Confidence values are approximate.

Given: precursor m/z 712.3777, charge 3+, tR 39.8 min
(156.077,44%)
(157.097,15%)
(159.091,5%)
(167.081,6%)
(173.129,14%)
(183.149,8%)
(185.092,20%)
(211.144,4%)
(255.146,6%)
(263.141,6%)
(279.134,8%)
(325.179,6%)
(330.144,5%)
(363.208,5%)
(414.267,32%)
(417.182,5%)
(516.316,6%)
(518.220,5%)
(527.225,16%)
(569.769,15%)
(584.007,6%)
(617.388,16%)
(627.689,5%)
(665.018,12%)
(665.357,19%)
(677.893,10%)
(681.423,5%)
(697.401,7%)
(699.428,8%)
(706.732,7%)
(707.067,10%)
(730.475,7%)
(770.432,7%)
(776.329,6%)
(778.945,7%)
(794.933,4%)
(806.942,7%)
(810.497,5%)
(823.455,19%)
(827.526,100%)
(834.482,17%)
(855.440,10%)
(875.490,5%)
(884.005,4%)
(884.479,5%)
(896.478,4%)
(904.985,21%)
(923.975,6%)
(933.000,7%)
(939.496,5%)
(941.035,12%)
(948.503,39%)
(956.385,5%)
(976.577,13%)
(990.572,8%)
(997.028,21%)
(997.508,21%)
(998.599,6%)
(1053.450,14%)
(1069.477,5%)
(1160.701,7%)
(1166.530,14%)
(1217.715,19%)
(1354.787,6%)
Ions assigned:
y4+	617.388
y5+	730.475
y6+	827.526
y6++	414.267
y9+	1160.701
y10+	1217.715
y11+	1354.787
y11++	677.893
y14++	823.455
y15++	904.985
y16++	948.503
y17++	997.028
y17+++	665.018
y6-NH3+	810.497
y15-NH3++	896.478
y16-H2O++	939.496
int PS-CO	157.097
int PS-H2O	167.081
int IP-CO	183.149
int PS	185.092
int IP	211.144
int PIWRK	681.423
imm W	159.091
y17+++ M+1	665.357
Suggested sequence: AAPSYGYAHGYGIPIWRKK
Match confidence: 0.99
Monoisotopic mass: 2134.1112 Da; Precursor error: +0.0 ppm; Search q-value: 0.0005; Source protein: Uncharacterized protein (HERILL_LOCUS4010, A0A7R8UHX2); Protein positions: 63-81; Species: Hermetia illucens; Order not shown by the fragments: G6-A8, Y11-I13, W16-K19

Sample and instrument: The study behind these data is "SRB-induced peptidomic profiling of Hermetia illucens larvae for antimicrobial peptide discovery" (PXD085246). Species sampled: Hermetia illucens. Recorded for this sample: material: whole larvae; time: fifth-instar larvae, 24 h after challenge; treatment: untreated control; extract: 8 M urea lysate, ultrafiltration filtrate (peptides). Undigested sample; no protease applied. Acquired on Q Exactive HF-X with HCD.